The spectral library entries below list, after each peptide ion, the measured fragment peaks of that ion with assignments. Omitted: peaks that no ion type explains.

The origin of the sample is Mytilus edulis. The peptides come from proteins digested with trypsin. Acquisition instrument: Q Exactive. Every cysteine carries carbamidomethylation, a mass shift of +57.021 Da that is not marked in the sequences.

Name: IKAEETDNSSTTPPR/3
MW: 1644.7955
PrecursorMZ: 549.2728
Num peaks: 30
173.092 7 int AE-28
175.119 36 y1
185.091 8 int TT-18
185.115 11 y3^2
201.086 10 int AE
203.102 6 int TT
213.087 6 int ET-18
230.078 8 int DN
231.097 7 int ET
242.185 11 b2
255.145 17 y2-17
272.171 37 y2
330.129 8 int AEE
351.214 8 y3-18
352.198 28 y3-17
369.224 100 y3
442.265 3 b4
470.271 52 y4
485.725 5 b9-18^2
486.219 5 b9-17^2
640.341 5 y6-18
658.350 49 y6
672.352 6 b6
745.384 16 y7
769.373 5 b7-18
787.382 20 b7
823.403 5 parent^2
859.419 5 y8
901.432 11 b8
970.449 5 b9-18
ID confidence: high, 98%

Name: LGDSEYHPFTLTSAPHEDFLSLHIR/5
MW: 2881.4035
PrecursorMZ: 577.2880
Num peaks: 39
201.123 10 int LS
207.124 10 int HP-28
213.134 18 y3^2
217.133 25 int PF-28
235.119 48 int HP
245.128 15 int PF
273.134 15 int YH-28
286.140 11 b3
288.202 24 y2
301.128 31 int YH
328.165 12 int PFT-18
346.175 16 int PFT
425.261 55 y3
430.169 12 int EYH
455.242 14 y11^3
455.576 16 y11^3+i
479.185 18 int PHED
517.201 21 int SEYH
538.346 30 y4
625.378 86 y5
633.832 44 y10^2
634.331 47 y10^2+i
673.351 12 y11-18^2
682.357 100 y11^2
717.880 11 y12^2
718.376 14 y12^2+i
738.459 30 y6
761.403 20 y13^2
811.916 45 y14^2
866.426 11 y22^3
868.466 13 y15^2
885.530 41 y7
918.977 18 y16^2
992.520 10 y17^2
1000.557 57 y8
1041.047 34 y18^2
1129.603 79 y9
1266.657 28 y10
1363.706 67 y11
ID confidence: high, 99%